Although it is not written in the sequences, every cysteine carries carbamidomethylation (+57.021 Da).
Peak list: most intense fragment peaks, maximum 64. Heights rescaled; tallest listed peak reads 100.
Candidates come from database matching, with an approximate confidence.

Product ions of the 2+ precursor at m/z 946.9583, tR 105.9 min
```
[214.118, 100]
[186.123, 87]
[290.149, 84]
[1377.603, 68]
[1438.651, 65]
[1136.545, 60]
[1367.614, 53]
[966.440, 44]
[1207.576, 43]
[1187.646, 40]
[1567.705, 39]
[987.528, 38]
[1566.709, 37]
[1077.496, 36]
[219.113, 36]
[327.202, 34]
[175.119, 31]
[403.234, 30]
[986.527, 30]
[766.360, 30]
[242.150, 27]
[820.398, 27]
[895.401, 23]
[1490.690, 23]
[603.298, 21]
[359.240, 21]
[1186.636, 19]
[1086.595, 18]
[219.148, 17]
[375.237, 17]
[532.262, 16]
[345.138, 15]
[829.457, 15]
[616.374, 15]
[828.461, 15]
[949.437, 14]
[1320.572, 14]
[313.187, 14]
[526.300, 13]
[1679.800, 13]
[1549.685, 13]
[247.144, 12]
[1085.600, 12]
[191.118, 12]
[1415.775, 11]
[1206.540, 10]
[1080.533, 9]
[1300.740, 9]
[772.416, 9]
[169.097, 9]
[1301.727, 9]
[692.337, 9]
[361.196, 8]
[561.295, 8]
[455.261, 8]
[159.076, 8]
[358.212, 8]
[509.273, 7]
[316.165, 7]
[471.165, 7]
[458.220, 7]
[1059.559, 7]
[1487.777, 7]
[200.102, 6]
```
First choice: NVIQACAGLAEYAGNWR (0.99)
Elemental formula: C82H125N25O25S
Theoretical neutral mass: 1891.8999 Da
Residues whose order the peaks leave open: N1-V2, G8-L9, G14-N15
Ions assigned:
| m/z | ion |
|---|---|
| 175.119 | y(1) |
| 186.123 | a(2) |
| 200.102 | internal QA |
| 214.118 | b(2) |
| 242.150 | internal IQ |
| 313.187 | internal IQA |
| 327.202 | b(3) |
| 361.196 | y(2) |
| 455.261 | b(4) |
| 509.273 | b(5)-NH3 |
| 526.300 | b(5) |
| 532.262 | y(4) |
| 603.298 | y(5) |
| 766.360 | y(6) |
| 895.401 | y(7) |
| 966.440 | y(8) |
| 1136.545 | y(10) |
| 1207.576 | y(11) |
| 1367.614 | y(12) |
| 1438.651 | y(13) |
| 1549.685 | y(14)-NH3 |
| 1566.709 | y(14) |
| 1567.705 | y(14) isotope |
| 1679.800 | y(15) |
Probably co-isolated: FVSAADITVGTPDISLAGR (2+, m/z 945.50): b(2) 247.144, y(6) 616.374, y(8) 828.461, y(10) 986.527, y(11) 1085.600, y(12) 1186.636

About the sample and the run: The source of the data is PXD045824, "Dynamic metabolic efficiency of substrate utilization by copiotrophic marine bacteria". The study's record names Alteromonas macleodii and Ruegeria pomeroyi DSS-3. Sample conditions: strain: DSS-3; material: cells; medium: acetate. Digestion was done with trypsin. MS used: Orbitrap Fusion.